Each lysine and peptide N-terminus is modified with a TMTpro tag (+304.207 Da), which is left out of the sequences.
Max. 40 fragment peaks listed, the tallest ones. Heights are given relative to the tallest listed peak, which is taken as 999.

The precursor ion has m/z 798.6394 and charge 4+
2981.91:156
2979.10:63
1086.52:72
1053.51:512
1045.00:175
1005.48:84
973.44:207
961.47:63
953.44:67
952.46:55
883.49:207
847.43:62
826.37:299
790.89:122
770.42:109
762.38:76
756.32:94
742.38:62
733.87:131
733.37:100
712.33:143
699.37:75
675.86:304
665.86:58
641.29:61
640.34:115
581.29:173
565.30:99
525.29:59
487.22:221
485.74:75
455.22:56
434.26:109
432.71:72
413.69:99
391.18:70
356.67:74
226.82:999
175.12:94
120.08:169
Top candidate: EM(+15.99)MNFLPSNNLDDAPVLPTNDRPDR (60%) or EMM(+15.99)NFLPSNNLDDAPVLPTNDRPDR (35%)
The doubt is over which residue is modified.
Source protein: Propionyl-CoA carboxylase beta chain (pccB, Q6MGR4)
Protein positions: 248-272
Species: Bdellovibrio bacteriovorus
Fragment matches (first sequence): 1053.51 y19 2+ | 675.86 y12 2+ | 826.37 b4 | 487.22 TNDR internal | 973.44 b5 | 1045.00 y19-NH3 2+ | 581.29 b2 | 120.08 imm(F) | 712.33 b3 | 733.87 y13 2+ 13C | 790.89 y14 2+ | 640.34 y11 2+ | 434.26 b1 | 733.37 y13 2+ | 175.12 y1 | 762.38 b4-CH4SO | 485.74 y8 2+ | 1086.52 b6 | 953.44 y8-NH3 | 961.47 y17 2+ | 847.43 y15 2+ | 641.29 y5-NH3 | 525.29 y4-H2O | 952.46 y8-H2O

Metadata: Species of origin: Bdellovibrio bacteriovorus HD100. The sample: strain: HD100 and K-12 MG1655; material: cell pellet; genotype: wild type; medium: Ca/HEPES buffer. The proteins underwent trypsin digestion. The experiment used Orbitrap Fusion Lumos as its mass spectrometer.